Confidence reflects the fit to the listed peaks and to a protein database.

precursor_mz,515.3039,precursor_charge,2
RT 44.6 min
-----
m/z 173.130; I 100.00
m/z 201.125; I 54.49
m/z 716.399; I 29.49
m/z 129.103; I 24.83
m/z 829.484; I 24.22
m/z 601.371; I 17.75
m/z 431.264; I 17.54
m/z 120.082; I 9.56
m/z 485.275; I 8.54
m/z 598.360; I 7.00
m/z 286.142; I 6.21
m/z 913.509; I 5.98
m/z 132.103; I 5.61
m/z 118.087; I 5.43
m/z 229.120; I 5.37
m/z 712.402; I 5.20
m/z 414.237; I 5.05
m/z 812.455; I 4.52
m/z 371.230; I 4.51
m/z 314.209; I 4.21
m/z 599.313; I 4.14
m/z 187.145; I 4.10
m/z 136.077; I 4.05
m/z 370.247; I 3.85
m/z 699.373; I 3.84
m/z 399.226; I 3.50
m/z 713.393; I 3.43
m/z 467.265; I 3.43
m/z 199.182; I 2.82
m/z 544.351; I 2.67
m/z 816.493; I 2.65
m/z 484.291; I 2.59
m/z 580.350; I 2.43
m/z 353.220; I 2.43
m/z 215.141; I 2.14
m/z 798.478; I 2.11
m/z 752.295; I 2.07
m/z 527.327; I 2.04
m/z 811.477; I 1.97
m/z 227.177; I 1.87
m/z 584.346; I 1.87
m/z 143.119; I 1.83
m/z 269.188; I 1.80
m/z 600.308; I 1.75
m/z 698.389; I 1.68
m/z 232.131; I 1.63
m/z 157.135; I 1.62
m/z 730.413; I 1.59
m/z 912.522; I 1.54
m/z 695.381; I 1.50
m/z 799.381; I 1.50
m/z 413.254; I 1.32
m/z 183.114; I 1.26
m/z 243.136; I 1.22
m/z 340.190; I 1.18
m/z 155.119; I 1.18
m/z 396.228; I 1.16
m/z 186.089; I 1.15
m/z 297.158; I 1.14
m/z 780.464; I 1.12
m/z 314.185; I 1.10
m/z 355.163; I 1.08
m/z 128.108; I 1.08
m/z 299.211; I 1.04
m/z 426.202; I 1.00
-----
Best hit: SLLDGIKANV - confident
Mods: none | Molecular formula: C45H80N12O15 | Precursor error: +6.4 ppm | Cleavages seen: 7 of 9 | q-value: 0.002 | From protein: Polyunsaturated fatty acid lipoxygenase ALOX15 (ALOX15, P16050) | Position in protein: 279-288 | Species: Homo sapiens
Peak identities: 173.130 -> a2, 201.125 -> b2, 716.399 -> y7, 829.484 -> y8, 601.371 -> y6, 431.264 -> y4, 286.142 -> y3-NH3, 118.087 -> y1, 229.120 -> internal LD, 414.237 -> y4-NH3, 812.455 -> y8-NH3, 314.209 -> b3, 370.247 -> internal GIKA, 699.373 -> y7-NH3, 399.226 -> internal LLDG, 199.182 -> internal LL-CO, 544.351 -> y5, 798.478 -> b8, 527.327 -> y5-NH3, 811.477 -> y8-H2O, 227.177 -> internal LL, 584.346 -> y6-NH3, 698.389 -> y7-H2O, 232.131 -> y2, 912.522 -> b9, 413.254 -> y4-H2O, 183.114 -> b2-H2O, 186.089 -> internal AN, 780.464 -> b8-H2O, 314.185 -> internal KAN, 299.211 -> internal GIK

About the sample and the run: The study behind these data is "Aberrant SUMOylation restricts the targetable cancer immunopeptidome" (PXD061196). Origin (species): Homo sapiens. Recorded for this sample: strain: Karpas-1106P; material: cells (cell line); health: primary mediastinal large B-cell lymphoma; extract: HLA class-I bound peptides (W6/32 immunopurification). Digestion protocol: none (no protease). Spectra were acquired by HCD fragmentation; the instrument was Q Exactive.